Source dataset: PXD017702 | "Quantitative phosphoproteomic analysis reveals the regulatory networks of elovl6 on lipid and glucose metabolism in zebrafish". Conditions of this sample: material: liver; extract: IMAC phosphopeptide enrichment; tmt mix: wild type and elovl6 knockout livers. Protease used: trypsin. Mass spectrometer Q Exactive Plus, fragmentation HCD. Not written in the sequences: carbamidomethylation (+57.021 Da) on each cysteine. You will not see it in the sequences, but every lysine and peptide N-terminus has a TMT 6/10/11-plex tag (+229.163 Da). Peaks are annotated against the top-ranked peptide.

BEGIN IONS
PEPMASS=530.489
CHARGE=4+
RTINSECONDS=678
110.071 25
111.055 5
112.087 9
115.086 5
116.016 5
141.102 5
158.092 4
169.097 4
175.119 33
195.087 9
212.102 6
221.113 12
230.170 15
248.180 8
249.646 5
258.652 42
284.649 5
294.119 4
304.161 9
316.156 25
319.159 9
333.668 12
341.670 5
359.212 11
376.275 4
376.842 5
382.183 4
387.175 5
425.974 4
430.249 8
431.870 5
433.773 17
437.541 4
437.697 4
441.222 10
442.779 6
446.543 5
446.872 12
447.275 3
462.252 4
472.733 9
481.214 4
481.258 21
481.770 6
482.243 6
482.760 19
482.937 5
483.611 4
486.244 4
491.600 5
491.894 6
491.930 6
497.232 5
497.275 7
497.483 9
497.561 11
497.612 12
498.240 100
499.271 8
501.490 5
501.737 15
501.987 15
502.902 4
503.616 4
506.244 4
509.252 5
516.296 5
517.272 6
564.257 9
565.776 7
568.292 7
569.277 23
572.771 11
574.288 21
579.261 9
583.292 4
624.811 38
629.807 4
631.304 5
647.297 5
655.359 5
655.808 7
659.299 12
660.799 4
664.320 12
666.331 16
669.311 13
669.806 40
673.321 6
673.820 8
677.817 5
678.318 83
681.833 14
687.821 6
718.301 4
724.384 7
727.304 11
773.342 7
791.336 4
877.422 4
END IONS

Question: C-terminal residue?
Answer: It is arginine (R).

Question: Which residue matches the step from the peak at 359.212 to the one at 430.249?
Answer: The gap comes to 71.037. The residue that fits is alanine (A), residue mass 71.037.

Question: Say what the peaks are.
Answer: 175.119 [y(1)], 304.161 [y(2)], 441.222 [y(3)], 221.113 [y(3)(2+)], 498.240 [y(4)], 569.277 [y(5)], 666.331 [y(6)], 333.668 [y(6)(2+)], 877.422 [y(8)], 574.288 [y(10)(2+)], 624.811 [y(11)(2+)], 681.833 [y(12)(2+)], 359.212 [b(1)], 430.249 [b(2)], 727.304 [b(10)(2+)], 158.092 [y(1)-17], 481.214 [y(4)-17], 565.776 [y(10)-17(2+)], 673.321 [y(12)-17(2+)], 499.271 [b(3)-98], 659.299 [b(4)-98], 773.342 [b(5)-98], 572.771 [b(8)-98(2+)], 678.318 [b(10)-98(2+)], 718.301 [b(10)-18(2+)], 141.102 [internal PA-28], 169.097 [internal PA], 195.087 [internal GH], 212.102 [internal PN], 482.243 [internal NRPN], 486.244 [internal NTNR], 110.071 [imm H], 112.087 [imm R-17], 230.170 [whole tag], 673.820 [y(12)-17(2+)+i]

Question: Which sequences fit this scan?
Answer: EAS[Phospho]CNTNRPNPAGHER
Confidence: near certain
Not ruled out: n/a

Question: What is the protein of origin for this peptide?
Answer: Nuclear protein 1b (nupr1b, E9QCY4), residues 45 to 60.

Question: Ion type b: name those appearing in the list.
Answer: b1, b2 and b10.

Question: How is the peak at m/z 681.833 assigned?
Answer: At m/z 681.833 the ion is y(12)(2+), which denotes the last 12 residues (NTNRPNPAGHER), charge 2+.

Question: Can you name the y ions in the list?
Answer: y1, y2, y3, y4, y5, y6, y8, y10, y11 and y12.